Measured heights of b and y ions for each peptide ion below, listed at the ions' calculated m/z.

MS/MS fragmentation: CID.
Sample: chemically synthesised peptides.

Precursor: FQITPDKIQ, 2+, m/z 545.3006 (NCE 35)
mz 260.160 intens 4 [y2]
mz 276.134 intens 81 [b2]
mz 300.671 intens 1 [y5++]
mz 388.255 intens 3 [y3]
mz 389.218 intens 29 [b3]
mz 407.737 intens 1 [y7++]
mz 415.724 intens 2 [b7++]
mz 471.766 intens 11 [y8++]
mz 472.266 intens 19 [b8++]
mz 490.266 intens 39 [b4]
mz 503.282 intens 4 [y4]
mz 600.335 intens 74 [y5]
mz 701.383 intens 71 [y6]
mz 702.346 intens 18 [b6]
mz 814.467 intens 100 [y7]
mz 830.441 intens 5 [b7]
mz 943.525 intens 21 [b8]

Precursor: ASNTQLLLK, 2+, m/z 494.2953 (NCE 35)
mz 147.113 intens 6 [y1]
mz 159.076 intens 6 [b2]
mz 243.686 intens 3 [y4++]
mz 260.197 intens 15 [y2]
mz 273.119 intens 1 [b3]
mz 358.239 intens 3 [y6++]
mz 373.281 intens 12 [y3]
mz 374.167 intens 12 [b4]
mz 415.261 intens 21 [y7++]
mz 458.777 intens 22 [y8++]
mz 486.365 intens 100 [y4]
mz 502.226 intens 6 [b5]
mz 614.424 intens 24 [y5]
mz 615.310 intens 14 [b6]
mz 715.471 intens 19 [y6]
mz 728.394 intens 7 [b7]
mz 829.514 intens 25 [y7]
mz 841.478 intens 12 [b8]

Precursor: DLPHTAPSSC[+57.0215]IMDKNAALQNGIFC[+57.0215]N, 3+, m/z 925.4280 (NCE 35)
mz 293.091 intens 4 [y2]
mz 410.203 intens 1 [b8++]
mz 440.160 intens 18 [y3]
mz 453.719 intens 2 [b9++]
mz 463.230 intens 1 [b4]
mz 553.244 intens 3 [y4]
mz 564.278 intens 2 [b5]
mz 590.277 intens 2 [b11++]
mz 610.265 intens 7 [y5]
mz 635.315 intens 9 [b6]
mz 655.797 intens 3 [b12++]
mz 675.335 intens 2 [y12++]
mz 713.310 intens 4 [b13++]
mz 724.308 intens 21 [y6]
mz 732.367 intens 3 [b7]
mz 777.358 intens 7 [b14++]
mz 798.369 intens 12 [y14++]
mz 819.400 intens 5 [b8]
mz 834.379 intens 15 [b15++]
mz 852.367 intens 38 [y7]
mz 869.898 intens 46 [b16++]
mz 905.417 intens 58 [b17++]
mz 906.432 intens 22 [b9]
mz 961.959 intens 71 [b18++]
mz 965.451 intens 26 [y8]
mz 978.442 intens 3 [y17++]
mz 1025.988 intens 63 [b19++]
mz 1036.488 intens 15 [y9]
mz 1066.462 intens 4 [b10]
mz 1070.485 intens 4 [y19++]
mz 1083.009 intens 26 [b20++]
mz 1106.003 intens 2 [y20++]
mz 1107.525 intens 7 [y10]
mz 1111.520 intens 11 [b21++]
mz 1156.527 intens 3 [y21++]
mz 1168.062 intens 100 [b22++]
mz 1179.546 intens 6 [b11]
mz 1221.568 intens 3 [y11]
mz 1225.057 intens 4 [y22++]
mz 1241.596 intens 46 [b23++]
mz 1273.583 intens 2 [y23++]
mz 1310.587 intens 6 [b12]
mz 1321.612 intens 7 [b24++]
mz 1349.663 intens 1 [y12]
mz 1425.614 intens 4 [b13]
mz 1464.690 intens 1 [y13]

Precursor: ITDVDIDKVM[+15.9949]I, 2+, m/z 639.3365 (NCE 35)
mz 215.139 intens 15 [b2]
mz 279.137 intens 20 [y2]
mz 330.166 intens 18 [b3]
mz 367.709 intens 16 [y6++]
mz 378.206 intens 6 [y3]
mz 425.223 intens 4 [y7++]
mz 429.234 intens 32 [b4]
mz 450.737 intens 3 [b8++]
mz 474.757 intens 5 [y8++]
mz 500.271 intens 18 [b9++]
mz 506.301 intens 11 [y4]
mz 532.271 intens 6 [y9++]
mz 544.261 intens 30 [b5]
mz 573.789 intens 100 [b10++]
mz 582.794 intens 24 [y10++]
mz 621.328 intens 86 [y5]
mz 657.345 intens 23 [b6]
mz 734.412 intens 32 [y6]
mz 772.372 intens 16 [b7]
mz 849.439 intens 76 [y7]
mz 900.467 intens 11 [b8]
mz 948.507 intens 16 [y8]
mz 999.536 intens 51 [b9]
mz 1063.534 intens 44 [y9]
mz 1146.571 intens 8 [b10]
mz 1164.582 intens 5 [y10]

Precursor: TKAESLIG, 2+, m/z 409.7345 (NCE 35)
mz 189.123 intens 12 [y2]
mz 230.150 intens 7 [b2]
mz 302.207 intens 1 [y3]
mz 315.676 intens 2 [b6++]
mz 372.219 intens 100 [b7++]
mz 389.239 intens 12 [y4]
mz 430.230 intens 16 [b4]
mz 517.262 intens 1 [b5]
mz 589.319 intens 5 [y6]
mz 630.346 intens 48 [b6]
mz 743.430 intens 3 [b7]

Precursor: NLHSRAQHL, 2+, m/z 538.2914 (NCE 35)
mz 228.134 intens 5 [b2]
mz 269.161 intens 12 [y2]
mz 365.193 intens 7 [b3]
mz 404.215 intens 4 [b7++]
mz 424.728 intens 91 [y7++]
mz 452.225 intens 2 [b4]
mz 468.257 intens 5 [y4]
mz 472.744 intens 100 [b8++]
mz 481.270 intens 61 [y8++]
mz 608.326 intens 4 [b5]
mz 624.358 intens 4 [y5]
mz 679.363 intens 5 [b6]
mz 711.390 intens 21 [y6]
mz 807.422 intens 30 [b7]
mz 848.449 intens 32 [y7]
mz 944.481 intens 5 [b8]

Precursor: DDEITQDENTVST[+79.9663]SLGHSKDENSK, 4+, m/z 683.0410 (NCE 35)
mz 231.061 intens 6 [b2]
mz 360.104 intens 15 [b3]
mz 360.680 intens 3 [y6++]
mz 473.188 intens 11 [b4]
mz 501.236 intens 1 [y9++]
mz 523.570 intens 2 [y14+++]
mz 557.778 intens 2 [y10++]
mz 574.235 intens 5 [b5]
mz 592.257 intens 2 [y5]
mz 595.267 intens 2 [y16+++]
mz 601.294 intens 2 [y11++]
mz 638.281 intens 4 [y17+++]
mz 702.294 intens 2 [b6]
mz 713.302 intens 8 [b19+++]
mz 719.310 intens 11 [y19+++]
mz 720.352 intens 6 [y6]
mz 735.317 intens 15 [y13++]
mz 752.992 intens 100 [y20+++]
mz 784.851 intens 10 [y14++]
mz 790.687 intens 25 [y21+++]
mz 833.701 intens 11 [y22+++]
mz 835.375 intens 4 [y15++]
mz 892.397 intens 2 [y16++]
mz 956.918 intens 1 [y17++]
mz 1014.431 intens 5 [y18++]